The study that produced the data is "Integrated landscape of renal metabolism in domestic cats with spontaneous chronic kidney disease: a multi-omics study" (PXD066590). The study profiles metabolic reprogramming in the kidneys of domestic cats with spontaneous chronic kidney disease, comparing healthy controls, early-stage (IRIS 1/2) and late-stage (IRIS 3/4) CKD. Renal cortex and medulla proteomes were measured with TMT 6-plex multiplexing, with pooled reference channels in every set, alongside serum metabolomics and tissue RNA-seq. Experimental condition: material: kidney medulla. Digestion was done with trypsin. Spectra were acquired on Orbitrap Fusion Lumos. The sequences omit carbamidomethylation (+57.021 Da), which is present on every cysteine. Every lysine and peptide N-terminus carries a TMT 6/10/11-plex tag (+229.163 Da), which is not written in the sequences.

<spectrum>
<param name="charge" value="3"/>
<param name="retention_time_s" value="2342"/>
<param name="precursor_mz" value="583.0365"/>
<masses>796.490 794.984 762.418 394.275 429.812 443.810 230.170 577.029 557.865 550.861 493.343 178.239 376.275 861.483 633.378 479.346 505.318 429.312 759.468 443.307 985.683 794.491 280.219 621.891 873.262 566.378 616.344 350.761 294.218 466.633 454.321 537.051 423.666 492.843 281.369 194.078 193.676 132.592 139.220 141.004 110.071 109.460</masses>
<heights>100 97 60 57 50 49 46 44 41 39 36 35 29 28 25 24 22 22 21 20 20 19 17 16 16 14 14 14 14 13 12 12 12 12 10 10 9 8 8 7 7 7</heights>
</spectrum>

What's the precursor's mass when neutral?
Computed: 1746.088 Da. Method: (m/z − 1.00728) × 3.

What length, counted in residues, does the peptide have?
9 residues in total.

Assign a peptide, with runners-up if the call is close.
{"KLSVVEQEK": "99%"}

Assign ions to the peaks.
y1 376.275, y2 505.318, y3 633.378, y4 762.418, y5 861.483, b1^2+ 294.218, b2^2+ 350.761, b3^2+ 394.275, b4^2+ 443.810, b5 985.683, b5^2+ 493.343, b6^2+ 557.865, b7^2+ 621.891, y3-NH3 616.344, precursor-H2O^3+ 577.029, cleaved tag 230.170

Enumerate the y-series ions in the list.
y1, y2, y3, y4 and y5.

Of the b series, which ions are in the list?
b1, b2, b3, b4, b5, b6 and b7.

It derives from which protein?
phosphopyruvate hydratase (ENO1, A0ABI8AHC4), residues 81 to 89.

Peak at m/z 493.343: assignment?
Ion b5^2+ is the peak at m/z 493.343: the first 5 residues (KLSVV), charge 2+.